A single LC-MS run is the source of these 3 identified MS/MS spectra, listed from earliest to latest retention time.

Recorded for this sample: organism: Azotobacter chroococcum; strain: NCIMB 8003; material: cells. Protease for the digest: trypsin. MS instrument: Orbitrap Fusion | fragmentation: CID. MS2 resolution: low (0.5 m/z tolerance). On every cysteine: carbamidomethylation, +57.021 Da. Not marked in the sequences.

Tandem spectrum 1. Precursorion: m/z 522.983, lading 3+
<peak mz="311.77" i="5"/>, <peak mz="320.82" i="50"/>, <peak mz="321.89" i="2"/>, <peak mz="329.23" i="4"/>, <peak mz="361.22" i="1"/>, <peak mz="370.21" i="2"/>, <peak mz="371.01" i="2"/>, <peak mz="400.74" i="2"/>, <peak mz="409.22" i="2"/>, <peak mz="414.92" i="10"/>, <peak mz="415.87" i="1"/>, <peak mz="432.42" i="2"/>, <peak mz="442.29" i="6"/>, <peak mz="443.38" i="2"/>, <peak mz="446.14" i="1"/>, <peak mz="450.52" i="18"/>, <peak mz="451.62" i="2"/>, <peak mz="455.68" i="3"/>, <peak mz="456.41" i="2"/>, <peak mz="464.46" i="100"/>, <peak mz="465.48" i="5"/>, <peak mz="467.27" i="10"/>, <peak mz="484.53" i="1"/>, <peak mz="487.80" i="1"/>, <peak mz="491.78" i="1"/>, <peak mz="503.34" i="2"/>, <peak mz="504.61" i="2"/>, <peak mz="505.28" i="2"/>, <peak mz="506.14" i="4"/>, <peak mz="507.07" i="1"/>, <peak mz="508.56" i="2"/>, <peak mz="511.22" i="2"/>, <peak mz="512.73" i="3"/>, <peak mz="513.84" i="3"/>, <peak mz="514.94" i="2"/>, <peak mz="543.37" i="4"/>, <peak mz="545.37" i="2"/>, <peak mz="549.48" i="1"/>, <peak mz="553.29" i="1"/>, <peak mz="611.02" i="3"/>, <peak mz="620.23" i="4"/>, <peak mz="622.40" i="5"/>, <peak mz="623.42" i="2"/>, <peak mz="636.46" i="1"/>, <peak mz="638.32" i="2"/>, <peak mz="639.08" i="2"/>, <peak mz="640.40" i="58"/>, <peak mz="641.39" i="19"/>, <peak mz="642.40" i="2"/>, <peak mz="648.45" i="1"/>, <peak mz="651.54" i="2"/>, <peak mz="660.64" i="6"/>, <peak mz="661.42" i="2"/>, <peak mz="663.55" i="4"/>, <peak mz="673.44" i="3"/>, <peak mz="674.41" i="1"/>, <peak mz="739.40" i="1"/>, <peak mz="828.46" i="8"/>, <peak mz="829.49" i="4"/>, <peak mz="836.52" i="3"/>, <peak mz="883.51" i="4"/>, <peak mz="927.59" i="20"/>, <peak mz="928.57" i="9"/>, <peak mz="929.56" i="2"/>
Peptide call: YQRPLGLVPTIGPR 99%
Mods: none; Calculated mass: 1565.9042 Da; Backbone bonds with an ion: 5 of 13
Identified fragments:
<peak mz="311.77" i="5"/> ?, <peak mz="320.82" i="50"/> y6^2+, <peak mz="321.89" i="2"/> ?, <peak mz="329.23" i="4"/> y3, <peak mz="361.22" i="1"/> ?, <peak mz="370.21" i="2"/> y7^2+, <peak mz="371.01" i="2"/> ?, <peak mz="400.74" i="2"/> ?, <peak mz="409.22" i="2"/> ?, <peak mz="414.92" i="10"/> b7^2+, <peak mz="415.87" i="1"/> ?, <peak mz="432.42" i="2"/> ?, <peak mz="442.29" i="6"/> y4, <peak mz="443.38" i="2"/> y4 isotope, <peak mz="446.14" i="1"/> ?, <peak mz="450.52" i="18"/> ?, <peak mz="451.62" i="2"/> ?, <peak mz="455.68" i="3"/> ?, <peak mz="456.41" i="2"/> ?, <peak mz="464.46" i="100"/> b8^2+, <peak mz="465.48" i="5"/> ?, <peak mz="467.27" i="10"/> ?, <peak mz="484.53" i="1"/> ?, <peak mz="487.80" i="1"/> ?, <peak mz="491.78" i="1"/> ?, <peak mz="503.34" i="2"/> ?, <peak mz="504.61" i="2"/> ?, <peak mz="505.28" i="2"/> ?, <peak mz="506.14" i="4"/> ?, <peak mz="507.07" i="1"/> ?, <peak mz="508.56" i="2"/> ?, <peak mz="511.22" i="2"/> ?, <peak mz="512.73" i="3"/> b9^2+, <peak mz="513.84" i="3"/> ?, <peak mz="514.94" i="2"/> ?, <peak mz="543.37" i="4"/> y5, <peak mz="545.37" i="2"/> ?, <peak mz="549.48" i="1"/> ?, <peak mz="553.29" i="1"/> ?, <peak mz="611.02" i="3"/> ?, <peak mz="620.23" i="4"/> ?, <peak mz="622.40" i="5"/> y6-18, <peak mz="623.42" i="2"/> y6-18 isotope, <peak mz="636.46" i="1"/> ?, <peak mz="638.32" i="2"/> ?, <peak mz="639.08" i="2"/> ?, <peak mz="640.40" i="58"/> y6, <peak mz="641.39" i="19"/> ?, <peak mz="642.40" i="2"/> ?, <peak mz="648.45" i="1"/> ?, <peak mz="651.54" i="2"/> ?, <peak mz="660.64" i="6"/> ?, <peak mz="661.42" i="2"/> ?, <peak mz="663.55" i="4"/> ?, <peak mz="673.44" i="3"/> ?, <peak mz="674.41" i="1"/> ?, <peak mz="739.40" i="1"/> ?, <peak mz="828.46" i="8"/> b7, <peak mz="829.49" i="4"/> b7 isotope, <peak mz="836.52" i="3"/> ?, <peak mz="883.51" i="4"/> ?, <peak mz="927.59" i="20"/> b8, <peak mz="928.57" i="9"/> b8 isotope, <peak mz="929.56" i="2"/> ?

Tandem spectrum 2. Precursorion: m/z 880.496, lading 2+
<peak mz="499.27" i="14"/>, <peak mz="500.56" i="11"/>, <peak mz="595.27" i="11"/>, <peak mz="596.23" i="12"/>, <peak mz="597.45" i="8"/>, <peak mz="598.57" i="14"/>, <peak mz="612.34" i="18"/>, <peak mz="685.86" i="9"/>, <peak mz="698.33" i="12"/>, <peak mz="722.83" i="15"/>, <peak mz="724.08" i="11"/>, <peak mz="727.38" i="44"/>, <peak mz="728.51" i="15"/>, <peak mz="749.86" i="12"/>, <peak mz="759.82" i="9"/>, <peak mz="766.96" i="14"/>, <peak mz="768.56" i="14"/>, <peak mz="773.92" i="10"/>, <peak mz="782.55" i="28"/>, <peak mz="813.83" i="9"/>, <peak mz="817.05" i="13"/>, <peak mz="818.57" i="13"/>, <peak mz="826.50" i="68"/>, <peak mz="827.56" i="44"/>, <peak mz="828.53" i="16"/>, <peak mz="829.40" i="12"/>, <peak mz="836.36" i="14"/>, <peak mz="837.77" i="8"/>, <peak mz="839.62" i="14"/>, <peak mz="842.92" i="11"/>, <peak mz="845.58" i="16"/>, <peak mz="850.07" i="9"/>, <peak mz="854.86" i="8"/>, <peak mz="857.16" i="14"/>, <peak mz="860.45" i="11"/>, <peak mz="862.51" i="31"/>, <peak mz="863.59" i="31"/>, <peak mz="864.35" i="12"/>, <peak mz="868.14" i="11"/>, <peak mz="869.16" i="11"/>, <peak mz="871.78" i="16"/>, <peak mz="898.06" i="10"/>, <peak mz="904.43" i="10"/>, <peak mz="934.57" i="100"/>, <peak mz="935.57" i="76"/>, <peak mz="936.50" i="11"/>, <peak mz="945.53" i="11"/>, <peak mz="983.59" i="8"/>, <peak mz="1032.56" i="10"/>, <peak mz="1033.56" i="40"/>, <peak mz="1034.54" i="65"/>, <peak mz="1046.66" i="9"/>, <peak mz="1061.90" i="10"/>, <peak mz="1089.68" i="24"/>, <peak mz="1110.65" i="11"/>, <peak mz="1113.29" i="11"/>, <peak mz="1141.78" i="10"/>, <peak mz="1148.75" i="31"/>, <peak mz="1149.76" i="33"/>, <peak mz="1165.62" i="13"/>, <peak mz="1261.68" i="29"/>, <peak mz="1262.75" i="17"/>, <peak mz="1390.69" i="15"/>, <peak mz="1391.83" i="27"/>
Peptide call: AGIKELDVPLEYVTGR 99%
Mods: none; Calculated mass: 1758.9516 Da; Backbone bonds with an ion: 6 of 15
Identified fragments:
<peak mz="499.27" i="14"/> b5, <peak mz="500.56" i="11"/> ?, <peak mz="595.27" i="11"/> y5, <peak mz="596.23" i="12"/> ?, <peak mz="597.45" i="8"/> ?, <peak mz="598.57" i="14"/> ?, <peak mz="612.34" i="18"/> b6, <peak mz="685.86" i="9"/> ?, <peak mz="698.33" i="12"/> ?, <peak mz="722.83" i="15"/> ?, <peak mz="724.08" i="11"/> ?, <peak mz="727.38" i="44"/> b7, <peak mz="728.51" i="15"/> b7 isotope, <peak mz="749.86" i="12"/> ?, <peak mz="759.82" i="9"/> ?, <peak mz="766.96" i="14"/> ?, <peak mz="768.56" i="14"/> ?, <peak mz="773.92" i="10"/> ?, <peak mz="782.55" i="28"/> ?, <peak mz="813.83" i="9"/> ?, <peak mz="817.05" i="13"/> ?, <peak mz="818.57" i="13"/> ?, <peak mz="826.50" i="68"/> b8, <peak mz="827.56" i="44"/> b8 isotope, <peak mz="828.53" i="16"/> ?, <peak mz="829.40" i="12"/> ?, <peak mz="836.36" i="14"/> ?, <peak mz="837.77" i="8"/> ?, <peak mz="839.62" i="14"/> ?, <peak mz="842.92" i="11"/> ?, <peak mz="845.58" i="16"/> ?, <peak mz="850.07" i="9"/> ?, <peak mz="854.86" i="8"/> ?, <peak mz="857.16" i="14"/> ?, <peak mz="860.45" i="11"/> ?, <peak mz="862.51" i="31"/> ?, <peak mz="863.59" i="31"/> ?, <peak mz="864.35" i="12"/> ?, <peak mz="868.14" i="11"/> ?, <peak mz="869.16" i="11"/> ?, <peak mz="871.78" i="16"/> ?, <peak mz="898.06" i="10"/> ?, <peak mz="904.43" i="10"/> ?, <peak mz="934.57" i="100"/> y8, <peak mz="935.57" i="76"/> y8 isotope, <peak mz="936.50" i="11"/> ?, <peak mz="945.53" i="11"/> ?, <peak mz="983.59" i="8"/> ?, <peak mz="1032.56" i="10"/> ?, <peak mz="1033.56" i="40"/> y9, <peak mz="1034.54" i="65"/> ?, <peak mz="1046.66" i="9"/> ?, <peak mz="1061.90" i="10"/> ?, <peak mz="1089.68" i="24"/> ?, <peak mz="1110.65" i="11"/> ?, <peak mz="1113.29" i="11"/> ?, <peak mz="1141.78" i="10"/> ?, <peak mz="1148.75" i="31"/> y10, <peak mz="1149.76" i="33"/> ?, <peak mz="1165.62" i="13"/> b11, <peak mz="1261.68" i="29"/> y11, <peak mz="1262.75" i="17"/> y11 isotope, <peak mz="1390.69" i="15"/> y12, <peak mz="1391.83" i="27"/> ?

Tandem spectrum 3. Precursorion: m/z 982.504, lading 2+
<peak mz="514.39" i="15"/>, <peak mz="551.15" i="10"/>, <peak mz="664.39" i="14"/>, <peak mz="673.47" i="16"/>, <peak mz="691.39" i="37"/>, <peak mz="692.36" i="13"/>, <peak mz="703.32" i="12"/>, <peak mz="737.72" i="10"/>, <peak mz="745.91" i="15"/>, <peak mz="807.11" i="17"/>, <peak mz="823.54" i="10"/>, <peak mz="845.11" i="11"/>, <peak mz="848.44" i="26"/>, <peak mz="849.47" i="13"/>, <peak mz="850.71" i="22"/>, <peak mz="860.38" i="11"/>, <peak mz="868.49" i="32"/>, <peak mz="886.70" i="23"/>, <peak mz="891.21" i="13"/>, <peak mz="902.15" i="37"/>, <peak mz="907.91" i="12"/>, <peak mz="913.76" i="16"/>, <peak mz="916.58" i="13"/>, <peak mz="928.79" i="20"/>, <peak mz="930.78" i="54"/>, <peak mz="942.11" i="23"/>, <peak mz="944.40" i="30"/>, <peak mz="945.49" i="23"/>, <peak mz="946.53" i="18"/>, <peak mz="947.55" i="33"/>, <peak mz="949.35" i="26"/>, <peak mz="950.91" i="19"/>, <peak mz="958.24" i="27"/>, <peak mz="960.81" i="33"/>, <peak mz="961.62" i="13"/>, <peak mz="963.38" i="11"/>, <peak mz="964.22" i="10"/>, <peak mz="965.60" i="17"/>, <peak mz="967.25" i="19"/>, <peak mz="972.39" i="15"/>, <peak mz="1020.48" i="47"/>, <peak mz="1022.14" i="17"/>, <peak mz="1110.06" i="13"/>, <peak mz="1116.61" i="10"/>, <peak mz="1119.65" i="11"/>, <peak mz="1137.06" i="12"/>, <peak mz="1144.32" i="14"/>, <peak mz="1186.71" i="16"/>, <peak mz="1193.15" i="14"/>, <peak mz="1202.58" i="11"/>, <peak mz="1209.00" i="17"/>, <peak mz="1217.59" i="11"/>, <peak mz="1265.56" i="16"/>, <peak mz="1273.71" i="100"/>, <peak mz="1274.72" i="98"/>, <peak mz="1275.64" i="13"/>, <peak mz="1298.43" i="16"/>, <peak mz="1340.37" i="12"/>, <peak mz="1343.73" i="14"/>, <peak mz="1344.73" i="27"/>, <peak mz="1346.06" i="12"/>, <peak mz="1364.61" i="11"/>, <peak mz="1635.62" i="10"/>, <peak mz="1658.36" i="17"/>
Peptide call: AAGLFCAPGVATPTEGFAAR 90%
Mods: only the fixed ones; Calculated mass: 1962.9622 Da; Backbone bonds with an ion: 6 of 19
Identified fragments:
<peak mz="514.39" i="15"/> ?, <peak mz="551.15" i="10"/> ?, <peak mz="664.39" i="14"/> ?, <peak mz="673.47" i="16"/> ?, <peak mz="691.39" i="37"/> b7, <peak mz="692.36" i="13"/> b7 isotope, <peak mz="703.32" i="12"/> ?, <peak mz="737.72" i="10"/> ?, <peak mz="745.91" i="15"/> ?, <peak mz="807.11" i="17"/> ?, <peak mz="823.54" i="10"/> ?, <peak mz="845.11" i="11"/> ?, <peak mz="848.44" i="26"/> y8, <peak mz="849.47" i="13"/> y8 isotope, <peak mz="850.71" i="22"/> ?, <peak mz="860.38" i="11"/> ?, <peak mz="868.49" i="32"/> ?, <peak mz="886.70" i="23"/> ?, <peak mz="891.21" i="13"/> ?, <peak mz="902.15" i="37"/> ?, <peak mz="907.91" i="12"/> ?, <peak mz="913.76" i="16"/> ?, <peak mz="916.58" i="13"/> ?, <peak mz="928.79" i="20"/> ?, <peak mz="930.78" i="54"/> ?, <peak mz="942.11" i="23"/> ?, <peak mz="944.40" i="30"/> b10, <peak mz="945.49" i="23"/> b10 isotope, <peak mz="946.53" i="18"/> ?, <peak mz="947.55" i="33"/> ?, <peak mz="949.35" i="26"/> y9, <peak mz="950.91" i="19"/> ?, <peak mz="958.24" i="27"/> ?, <peak mz="960.81" i="33"/> ?, <peak mz="961.62" i="13"/> ?, <peak mz="963.38" i="11"/> ?, <peak mz="964.22" i="10"/> ?, <peak mz="965.60" i="17"/> ?, <peak mz="967.25" i="19"/> ?, <peak mz="972.39" i="15"/> ?, <peak mz="1020.48" i="47"/> y10, <peak mz="1022.14" i="17"/> ?, <peak mz="1110.06" i="13"/> ?, <peak mz="1116.61" i="10"/> b12, <peak mz="1119.65" i="11"/> y11, <peak mz="1137.06" i="12"/> ?, <peak mz="1144.32" i="14"/> ?, <peak mz="1186.71" i="16"/> ?, <peak mz="1193.15" i="14"/> ?, <peak mz="1202.58" i="11"/> ?, <peak mz="1209.00" i="17"/> ?, <peak mz="1217.59" i="11"/> ?, <peak mz="1265.56" i="16"/> ?, <peak mz="1273.71" i="100"/> y13, <peak mz="1274.72" i="98"/> y13 isotope, <peak mz="1275.64" i="13"/> ?, <peak mz="1298.43" i="16"/> ?, <peak mz="1340.37" i="12"/> ?, <peak mz="1343.73" i="14"/> ?, <peak mz="1344.73" i="27"/> y14, <peak mz="1346.06" i="12"/> ?, <peak mz="1364.61" i="11"/> ?, <peak mz="1635.62" i="10"/> ?, <peak mz="1658.36" i="17"/> ?